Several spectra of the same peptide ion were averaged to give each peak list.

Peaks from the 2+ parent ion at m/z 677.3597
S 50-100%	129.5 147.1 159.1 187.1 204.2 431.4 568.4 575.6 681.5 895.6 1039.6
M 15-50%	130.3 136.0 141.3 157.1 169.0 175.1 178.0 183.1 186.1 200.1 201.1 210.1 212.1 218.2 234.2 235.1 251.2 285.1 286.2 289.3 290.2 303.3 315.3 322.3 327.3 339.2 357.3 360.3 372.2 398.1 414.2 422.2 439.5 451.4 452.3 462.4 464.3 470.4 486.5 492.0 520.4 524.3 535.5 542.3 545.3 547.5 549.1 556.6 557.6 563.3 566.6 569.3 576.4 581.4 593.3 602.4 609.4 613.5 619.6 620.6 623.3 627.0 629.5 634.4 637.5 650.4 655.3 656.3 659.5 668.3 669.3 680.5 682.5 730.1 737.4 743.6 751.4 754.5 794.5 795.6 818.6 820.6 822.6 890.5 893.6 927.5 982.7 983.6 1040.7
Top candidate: DAQGSTILHAAAAK (99%)
Mods: none | Formula: C57H96N18O20 | Monoisotopic mass: 1352.7048 Da | Intensity explained: 37%
What each peak is: 1039.6 (y11); 159.1 (a2); 681.5 (y7); 187.1 (b2); 431.4 (y5); 568.4 (y6); 147.1 (y1); 895.6 (y9); 360.3 (y4); 982.7 (y10); 794.5 (y8); 289.3 (y3); 668.3 (prec-18^2); 1040.7 (y11 isotope); 315.3 (b3); 372.2 (b4); 542.3 (b6-18); 218.2 (y2); 682.5 (y7 isotope); 569.3 (y6 isotope); 520.4 (y11^2); 983.6 (y10 isotope); 492.0 (y10^2); 795.6 (y8 isotope)

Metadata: Species of origin: Zea mays. The peptide ions were fragmented by HCD. MS2 resolution: low (0.5 m/z tolerance).